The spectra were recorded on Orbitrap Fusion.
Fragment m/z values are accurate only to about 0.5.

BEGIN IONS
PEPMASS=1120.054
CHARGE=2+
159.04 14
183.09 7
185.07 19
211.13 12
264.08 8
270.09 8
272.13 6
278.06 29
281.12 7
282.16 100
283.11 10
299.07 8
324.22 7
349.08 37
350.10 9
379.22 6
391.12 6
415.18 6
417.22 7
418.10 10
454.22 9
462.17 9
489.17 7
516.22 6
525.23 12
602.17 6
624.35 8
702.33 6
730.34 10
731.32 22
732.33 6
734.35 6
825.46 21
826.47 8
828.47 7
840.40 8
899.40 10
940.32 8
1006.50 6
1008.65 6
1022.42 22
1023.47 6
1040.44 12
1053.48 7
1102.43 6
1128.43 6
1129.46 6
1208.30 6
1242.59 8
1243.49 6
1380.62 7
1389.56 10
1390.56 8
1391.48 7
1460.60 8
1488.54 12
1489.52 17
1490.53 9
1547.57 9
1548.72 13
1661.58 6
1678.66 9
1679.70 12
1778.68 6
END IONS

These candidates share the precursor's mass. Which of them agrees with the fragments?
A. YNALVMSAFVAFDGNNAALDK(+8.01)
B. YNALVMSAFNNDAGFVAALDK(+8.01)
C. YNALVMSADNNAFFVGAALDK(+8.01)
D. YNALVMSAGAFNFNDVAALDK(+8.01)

Option B. Matched fragment ions of the b and y series: 13 for A, 17 for B, 13 for C and 13 for D.

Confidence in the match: very high
Fragment assignments:
349.08 b3
278.06 b2
731.32 y14++
1679.70 y16 isotope
525.23 y5
1389.56 y13
899.40 y9
1678.66 y16
454.22 y4
462.17 b4
1547.57 y15
350.10 b3 isotope
624.35 y6
1390.56 y13 isotope
1242.59 y12
270.09 y2
1460.60 y14
828.47 y8
1243.49 y12 isotope
1128.43 y11